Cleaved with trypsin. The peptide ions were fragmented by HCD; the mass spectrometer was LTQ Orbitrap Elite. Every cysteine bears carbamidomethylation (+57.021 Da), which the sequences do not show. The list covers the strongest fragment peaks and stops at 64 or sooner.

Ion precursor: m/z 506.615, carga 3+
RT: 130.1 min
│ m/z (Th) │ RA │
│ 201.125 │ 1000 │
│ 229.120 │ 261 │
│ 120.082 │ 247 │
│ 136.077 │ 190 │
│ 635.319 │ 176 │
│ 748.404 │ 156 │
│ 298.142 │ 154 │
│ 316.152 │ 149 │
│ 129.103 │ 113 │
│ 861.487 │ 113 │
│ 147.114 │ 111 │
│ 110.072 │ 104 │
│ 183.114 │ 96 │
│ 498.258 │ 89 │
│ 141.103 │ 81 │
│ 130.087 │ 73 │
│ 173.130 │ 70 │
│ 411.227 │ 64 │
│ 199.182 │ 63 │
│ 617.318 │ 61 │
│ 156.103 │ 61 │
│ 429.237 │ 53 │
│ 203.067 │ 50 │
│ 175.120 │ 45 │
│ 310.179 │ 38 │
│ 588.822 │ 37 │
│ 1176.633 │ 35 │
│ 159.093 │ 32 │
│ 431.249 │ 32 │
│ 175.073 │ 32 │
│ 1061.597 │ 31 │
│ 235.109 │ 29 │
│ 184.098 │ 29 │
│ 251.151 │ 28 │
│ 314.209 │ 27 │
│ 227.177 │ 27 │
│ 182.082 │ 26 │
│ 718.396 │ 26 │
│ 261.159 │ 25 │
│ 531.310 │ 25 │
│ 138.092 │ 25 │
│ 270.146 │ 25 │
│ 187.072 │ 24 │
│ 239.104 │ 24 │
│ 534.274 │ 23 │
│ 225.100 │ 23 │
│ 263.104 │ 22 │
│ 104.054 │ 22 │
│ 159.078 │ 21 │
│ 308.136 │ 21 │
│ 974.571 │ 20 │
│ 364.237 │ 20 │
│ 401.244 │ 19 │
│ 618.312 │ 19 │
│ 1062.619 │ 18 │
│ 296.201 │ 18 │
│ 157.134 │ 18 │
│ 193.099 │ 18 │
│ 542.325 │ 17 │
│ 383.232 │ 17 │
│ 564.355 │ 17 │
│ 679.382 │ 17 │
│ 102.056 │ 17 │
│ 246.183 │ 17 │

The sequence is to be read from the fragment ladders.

The precursor ion at m/z 506.615 carries charge 3+, so its neutral mass is 1516.823 Da.

y ladder, starting at 19.018 for water plus a proton, read from the C-terminus:
y1 147.114: +128.096 = K
y2 310.179: +163.065 = Y
y3 411.227: +101.048 = T
y4 498.258: +87.031 = S
y5 635.319: +137.061 = H
y6 748.404: +113.085 = L/I
y7 861.487: +113.083 = L/I
y8 974.571: +113.084 = L/I
y9 1061.597: +87.026 = S
y10 1176.633: +115.036 = D
What remains between the final y ion and the whole peptide (MH+)? 341.20 = residues left unassigned

So far the sequence reads <gap 341.20>DSLLLHSTYK, with masses in place of the unread parts. L stands for leucine or isoleucine, which have the same mass.

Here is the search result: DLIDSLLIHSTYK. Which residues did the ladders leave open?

- DLI: calculated 341.195, observed 341.20
The whole peptide comes to 1516.814 Da, against 1516.823 measured.

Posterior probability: 0.99
Annotation: 201.125 is a2+ | 229.120 is b2+ | 136.077 is imm(Y) | 635.319 is y5+ | 748.404 is y6+ | 298.142 is internal IDS-H2O | 316.152 is internal IDS | 129.103 is y1-H2O+ | 861.487 is y7+ | 147.114 is y1+ | 110.072 is imm(H) | 498.258 is y4+ | 130.087 is y1-NH3+ | 411.227 is y3+ | 199.182 is internal LI-CO | 429.237 is internal LIDS | 203.067 is internal DS | 310.179 is y2+ | 588.822 is y10++ | 1176.633 is y10+ | 431.249 is y7++ | 175.073 is internal DS-CO | 1061.597 is y9+ | 251.151 is internal IH | 314.209 is a3+ | 227.177 is internal LI | 531.310 is y9++ | 225.100 is internal HS | 974.571 is y8+ | 364.237 is internal LIH